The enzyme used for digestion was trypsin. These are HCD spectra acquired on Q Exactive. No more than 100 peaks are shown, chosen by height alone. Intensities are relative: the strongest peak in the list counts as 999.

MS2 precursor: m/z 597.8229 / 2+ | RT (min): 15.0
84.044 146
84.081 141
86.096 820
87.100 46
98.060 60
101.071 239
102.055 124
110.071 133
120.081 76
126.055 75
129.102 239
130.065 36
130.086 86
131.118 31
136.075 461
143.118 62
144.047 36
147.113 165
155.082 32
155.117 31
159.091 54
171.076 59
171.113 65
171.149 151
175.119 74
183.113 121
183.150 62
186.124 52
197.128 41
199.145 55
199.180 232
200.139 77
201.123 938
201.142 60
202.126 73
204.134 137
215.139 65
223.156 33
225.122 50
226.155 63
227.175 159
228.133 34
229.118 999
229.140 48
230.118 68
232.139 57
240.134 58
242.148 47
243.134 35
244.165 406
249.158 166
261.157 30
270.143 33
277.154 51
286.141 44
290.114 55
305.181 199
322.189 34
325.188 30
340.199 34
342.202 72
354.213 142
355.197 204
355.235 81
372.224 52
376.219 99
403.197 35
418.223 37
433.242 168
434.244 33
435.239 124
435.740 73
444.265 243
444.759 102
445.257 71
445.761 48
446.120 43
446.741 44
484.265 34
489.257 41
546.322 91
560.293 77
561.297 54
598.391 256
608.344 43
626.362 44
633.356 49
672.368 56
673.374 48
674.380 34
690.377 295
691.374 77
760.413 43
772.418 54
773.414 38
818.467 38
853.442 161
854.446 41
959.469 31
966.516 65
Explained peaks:
- y1, 147.113
- y2, 204.134
- y3, 305.181
- y4, 376.219
- y5, 433.242
- y6, 546.322
- y7, 633.356
- y8, 690.377
- y9, 853.442
- y10, 966.516
- b2, 229.118
- b3, 342.202
- y1-H2O, 129.102
- y1-NH3, 130.086
- y2-H2O, 186.124
- y8-H2O, 672.368
- y9-H2O++, 418.223
- a2, 201.123
- int. LG-CO, 143.118
- int. LG, 171.113
- int. EL-CO, 215.139
- int. EL-H2O, 225.122
- int. LGA, 242.148
- int. EL, 243.134
- int. LY-CO, 249.158
- int. LY, 277.154
- immonium E-H2O, 84.044
- immonium K-NH3, 84.081
- immonium L/I, 86.096
- immonium E, 102.055
- immonium Y, 136.075
- immonium L/I isotope, 87.100
- a2 isotope, 202.126
- y5 isotope, 434.244
- y8-H2O isotope, 673.374
- y8-H2O 2nd isotope, 674.380
- y8 isotope, 691.374
- y9 isotope, 854.446
Leading candidate: VELYGSLGATGK, 0.99
Chemical formula: C53H87N13O18
Explained intensity: 57%
Bond coverage: 10 of 11
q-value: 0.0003
Precursor neutral mass: 1193.631 Da